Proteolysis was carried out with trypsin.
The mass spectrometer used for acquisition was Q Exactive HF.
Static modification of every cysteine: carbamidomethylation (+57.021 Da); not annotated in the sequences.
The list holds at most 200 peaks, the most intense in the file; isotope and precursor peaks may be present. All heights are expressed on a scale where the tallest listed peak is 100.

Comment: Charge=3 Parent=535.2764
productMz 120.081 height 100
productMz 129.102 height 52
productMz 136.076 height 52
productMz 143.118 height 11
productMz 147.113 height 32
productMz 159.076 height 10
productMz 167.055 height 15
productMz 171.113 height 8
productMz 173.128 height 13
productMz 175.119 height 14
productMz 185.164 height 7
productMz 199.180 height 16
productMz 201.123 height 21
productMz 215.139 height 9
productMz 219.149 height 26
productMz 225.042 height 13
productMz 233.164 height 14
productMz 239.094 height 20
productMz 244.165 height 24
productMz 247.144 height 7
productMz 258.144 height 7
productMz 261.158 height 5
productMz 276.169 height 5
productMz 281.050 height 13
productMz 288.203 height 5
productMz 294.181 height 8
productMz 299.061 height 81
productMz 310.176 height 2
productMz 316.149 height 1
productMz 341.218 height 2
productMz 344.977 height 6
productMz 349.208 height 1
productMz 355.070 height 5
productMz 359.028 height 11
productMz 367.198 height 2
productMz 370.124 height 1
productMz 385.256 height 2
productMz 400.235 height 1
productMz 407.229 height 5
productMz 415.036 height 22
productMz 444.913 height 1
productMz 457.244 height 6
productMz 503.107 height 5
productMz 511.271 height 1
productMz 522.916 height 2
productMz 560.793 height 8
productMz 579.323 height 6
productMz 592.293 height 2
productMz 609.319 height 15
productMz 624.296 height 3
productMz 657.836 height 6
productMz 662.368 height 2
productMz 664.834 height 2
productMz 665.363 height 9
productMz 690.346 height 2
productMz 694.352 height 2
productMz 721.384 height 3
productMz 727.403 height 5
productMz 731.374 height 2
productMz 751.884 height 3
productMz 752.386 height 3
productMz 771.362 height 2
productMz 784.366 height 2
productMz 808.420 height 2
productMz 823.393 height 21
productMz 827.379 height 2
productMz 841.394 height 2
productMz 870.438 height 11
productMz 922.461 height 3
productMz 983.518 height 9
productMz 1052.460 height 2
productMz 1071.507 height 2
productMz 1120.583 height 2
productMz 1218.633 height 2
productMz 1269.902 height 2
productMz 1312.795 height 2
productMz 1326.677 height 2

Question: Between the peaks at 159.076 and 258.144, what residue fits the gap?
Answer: For a gap of 99.068, the match is valine (V), with residue mass 99.068.

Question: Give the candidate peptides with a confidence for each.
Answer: TGVEPHIGEVQYFK - very strong

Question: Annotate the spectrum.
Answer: 120.081: imm(F), 129.102: y1-H2O, 136.076: imm(Y), 147.113: y1, 159.076: b2, 258.144: b3, 276.169: y2-H2O, 294.181: y2, 457.244: y3, 560.793: y9(2+), 609.319: y10(2+), 664.834: y11-H2O(2+), 751.884: y13(2+), 752.386: y13(2+) iso1, 870.438: y7, 983.518: y8, 1120.583: y9

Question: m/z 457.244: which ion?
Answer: The ion y3 accounts for m/z 457.244: the last 3 residues (YFK), charge 1+.

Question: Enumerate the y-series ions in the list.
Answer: y1, y2, y3, y7, y8, y9, y10 and y13.

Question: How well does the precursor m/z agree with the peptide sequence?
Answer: theoretical_mz=535.2753; error=+2.0 ppm.